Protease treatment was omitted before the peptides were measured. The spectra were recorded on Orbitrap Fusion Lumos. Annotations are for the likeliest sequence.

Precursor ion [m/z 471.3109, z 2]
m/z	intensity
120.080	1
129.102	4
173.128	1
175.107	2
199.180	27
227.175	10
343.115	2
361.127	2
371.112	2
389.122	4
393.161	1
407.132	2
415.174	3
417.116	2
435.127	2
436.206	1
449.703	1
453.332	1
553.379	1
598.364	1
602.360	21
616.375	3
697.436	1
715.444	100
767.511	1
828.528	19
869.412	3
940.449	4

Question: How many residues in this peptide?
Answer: Peptide length = 9 residues.

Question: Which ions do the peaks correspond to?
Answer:
y2	175.107
y6	602.360
y7	715.444
y8	828.528
b2	227.175
b5	553.379
b7	767.511
y7-H2O	697.436
a2	199.180

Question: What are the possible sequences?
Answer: LLLGRLTGV
Estimated probability: 0.99
Other possibilities: none

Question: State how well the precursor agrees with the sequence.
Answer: The calculated m/z equals 471.3108; accordingly, the error equals +0.3 ppm.